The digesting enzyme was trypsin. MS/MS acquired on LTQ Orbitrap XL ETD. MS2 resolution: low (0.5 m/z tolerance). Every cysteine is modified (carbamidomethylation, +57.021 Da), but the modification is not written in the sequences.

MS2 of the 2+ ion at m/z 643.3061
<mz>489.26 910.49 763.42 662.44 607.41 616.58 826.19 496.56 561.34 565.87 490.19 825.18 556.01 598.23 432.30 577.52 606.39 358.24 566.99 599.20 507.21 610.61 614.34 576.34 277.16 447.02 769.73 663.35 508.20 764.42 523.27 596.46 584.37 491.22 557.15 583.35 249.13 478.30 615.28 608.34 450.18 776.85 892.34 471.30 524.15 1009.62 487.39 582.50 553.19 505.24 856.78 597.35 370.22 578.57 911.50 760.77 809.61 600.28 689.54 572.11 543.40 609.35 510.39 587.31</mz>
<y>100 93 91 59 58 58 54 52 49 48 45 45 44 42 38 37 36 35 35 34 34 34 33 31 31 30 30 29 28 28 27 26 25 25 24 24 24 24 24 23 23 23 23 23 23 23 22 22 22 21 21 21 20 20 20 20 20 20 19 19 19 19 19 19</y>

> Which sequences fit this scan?
EFVFTTEDAAR - secure, 99%

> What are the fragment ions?
a(2) (249.13), b(2) (277.16), b(3)-H2O (358.24), y(4) (432.30), b(4)-H2O or y(9)(2+) (505.24), b(4) (523.27), y(5) (561.34), b(5)-H2O (606.39), y(6) (662.44), y(6)+i (663.35), y(7) (763.42), y(7)+i (764.42), y(8) (910.49), y(8)+i (911.50), y(9) (1009.62)

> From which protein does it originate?
Flagellar attachment zone protein 1 conserved domain-containing protein (TCDM_05004, V5AZQ0), residues 1102 to 1112.